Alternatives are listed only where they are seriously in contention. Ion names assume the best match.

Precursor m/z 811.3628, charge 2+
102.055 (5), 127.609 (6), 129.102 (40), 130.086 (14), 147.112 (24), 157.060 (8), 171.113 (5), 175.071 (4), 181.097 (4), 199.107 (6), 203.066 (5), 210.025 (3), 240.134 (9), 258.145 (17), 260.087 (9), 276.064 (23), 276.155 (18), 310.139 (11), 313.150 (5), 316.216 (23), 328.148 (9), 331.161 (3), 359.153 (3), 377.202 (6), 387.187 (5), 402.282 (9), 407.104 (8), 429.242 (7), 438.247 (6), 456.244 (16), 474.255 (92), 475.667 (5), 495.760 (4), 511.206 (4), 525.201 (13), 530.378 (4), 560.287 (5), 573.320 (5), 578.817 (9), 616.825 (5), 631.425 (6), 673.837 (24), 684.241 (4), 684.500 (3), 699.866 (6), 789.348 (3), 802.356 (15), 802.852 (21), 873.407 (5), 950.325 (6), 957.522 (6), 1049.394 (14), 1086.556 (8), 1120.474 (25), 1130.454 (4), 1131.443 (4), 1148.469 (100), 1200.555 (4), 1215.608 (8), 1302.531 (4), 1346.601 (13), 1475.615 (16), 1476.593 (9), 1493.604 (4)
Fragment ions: {"b9": 1148.47, "y4": 474.26, "y1-H2O": 129.10, "a9": 1120.47, "y11²⁺": 673.84, "y1": 147.11, "b2": 276.06, "p-NH3²⁺": 802.85, "y2": 276.16, "y2-H2O": 258.15, "b12": 1475.62, "y4-H2O": 456.24, "p-H2O²⁺": 802.36, "y1-NH3": 130.09, "b8": 1049.39, "b8²⁺": 525.20, "internal PTE-H2O": 310.14, "internal PTE": 328.15, "b3": 407.10, "y10": 1215.61, "y8": 957.52, "internal PT": 199.11, "y3": 377.20, "b7": 950.33, "b7²⁺": 475.67, "y5": 573.32, "internal PT-CO": 171.11, "E immonium": 102.06, "b9-NH3": 1131.44, "b9-H2O": 1130.45, "internal PT-H2O": 181.10}
ID: C(+57.02)DMEEERVVPTEK (99%)
PTMs: carbamidomethylation on C1
Calculated monoisotopic mass: 1620.7124 Da
Explained intensity: 73%
Bonds covered: 9 of 12
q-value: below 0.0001
Protein: Ras-related protein Rab-3B (RAB3B, P20337)
Taxon: Homo sapiens
Residues whose order the peaks leave open: C1-D2, E6-R7

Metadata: The biological material was derived from Homo sapiens. Recorded for this sample: material: brain; extract: sarkosyl-insoluble fraction; clinical group: Parkinson's disease; method: label-free LC-MS/MS, Q Exactive Plus. Protease for the digest: trypsin. Fragmentation by HCD.